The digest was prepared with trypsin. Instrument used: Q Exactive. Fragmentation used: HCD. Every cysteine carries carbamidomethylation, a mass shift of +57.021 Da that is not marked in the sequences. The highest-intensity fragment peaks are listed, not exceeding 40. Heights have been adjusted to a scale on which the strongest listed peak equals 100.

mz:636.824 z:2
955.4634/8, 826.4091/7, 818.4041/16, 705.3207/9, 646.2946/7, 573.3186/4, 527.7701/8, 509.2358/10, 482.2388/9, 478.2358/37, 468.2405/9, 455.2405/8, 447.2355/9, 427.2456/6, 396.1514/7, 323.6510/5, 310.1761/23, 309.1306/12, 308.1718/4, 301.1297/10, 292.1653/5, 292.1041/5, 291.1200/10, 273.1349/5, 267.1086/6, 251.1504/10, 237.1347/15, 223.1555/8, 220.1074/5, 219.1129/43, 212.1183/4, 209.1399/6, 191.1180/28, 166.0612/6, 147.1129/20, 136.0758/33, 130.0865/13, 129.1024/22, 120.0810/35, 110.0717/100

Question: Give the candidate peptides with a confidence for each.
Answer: FAVHLEEHYK
Assignment confidence: 99%
Competing matches: nothing close

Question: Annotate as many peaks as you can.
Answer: 110.0717 = imm. H; 120.0810 = imm. F; 129.1024 = y1-H2O; 130.0865 = y1-NH3; 136.0758 = imm. Y; 147.1129 = y1; 191.1180 = a2; 209.1399 = int. VH-CO; 219.1129 = b2; 223.1555 = int. HL-CO; 237.1347 = int. VH; 251.1504 = int. HL; 267.1086 = int. EH; 273.1349 = int. HY-CO; 292.1653 = y2-H2O; 301.1297 = int. HY; 308.1718 = int. AVH; 310.1761 = y2; 396.1514 = int. EEH; 427.2456 = a4; 447.2355 = y3; 455.2405 = b4; 478.2358 = y7 2+; 482.2388 = b8 2+; 509.2358 = int. HLEE; 527.7701 = y8 2+; 705.3207 = y5; 818.4041 = y6; 826.4091 = b7; 955.4634 = y7